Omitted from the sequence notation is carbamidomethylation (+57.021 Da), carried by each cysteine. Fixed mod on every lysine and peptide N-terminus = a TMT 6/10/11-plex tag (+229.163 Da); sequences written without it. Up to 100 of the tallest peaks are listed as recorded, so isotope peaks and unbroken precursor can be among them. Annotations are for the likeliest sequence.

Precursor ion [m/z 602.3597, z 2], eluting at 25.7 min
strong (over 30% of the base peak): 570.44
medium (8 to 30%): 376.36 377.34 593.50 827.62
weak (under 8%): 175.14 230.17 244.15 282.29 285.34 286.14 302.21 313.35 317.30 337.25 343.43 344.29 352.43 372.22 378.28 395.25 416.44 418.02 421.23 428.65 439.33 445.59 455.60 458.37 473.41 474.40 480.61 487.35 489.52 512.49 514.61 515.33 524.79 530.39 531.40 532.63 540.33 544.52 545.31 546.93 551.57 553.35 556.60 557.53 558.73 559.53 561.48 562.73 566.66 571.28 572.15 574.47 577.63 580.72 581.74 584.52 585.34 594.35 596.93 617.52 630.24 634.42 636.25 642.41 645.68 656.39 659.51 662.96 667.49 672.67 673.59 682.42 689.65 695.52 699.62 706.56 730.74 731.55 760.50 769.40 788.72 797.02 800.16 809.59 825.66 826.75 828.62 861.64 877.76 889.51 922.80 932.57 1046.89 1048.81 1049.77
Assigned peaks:
- y(1), 376.36
- y(2), 473.41
- y(3), 574.47
- y(6), 827.62
- b(1), 377.34
- precursor-H2O²⁺, 593.50
- b(1) iso1, 378.28
- y(2) iso1, 474.40
Top hit: M(ox)PGVTPK
Conf.: near certain, 99%
Lower-ranked matches: nothing close
Calculated monoisotopic mass: 1202.7099 Da; Explained intensity: 22%; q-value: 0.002; Residues whose order the peaks leave open: P2-V4

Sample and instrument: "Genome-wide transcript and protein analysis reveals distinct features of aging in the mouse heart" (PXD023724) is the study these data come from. The sample comes from Mus musculus. Cross-sectional aging study of hearts from genetically diverse Diversity Outbred mice at 6, 12 and 18 months of age, combining transcriptome and TMT proteome data to find age-related changes and genetic loci modulating them. Ten mice of mixed age and sex were labelled per TMT 10-plex batch, and each batch was fractionated. The sample: strain: Diversity Outbred; material: heart; mixed in run: 10 mice of ages 6, 12 and 18 months, both sexes. The protein sample was treated with trypsin for digestion. MS instrument: Orbitrap Fusion | fragmentation: CID. MS2 resolution: low (0.5 m/z tolerance).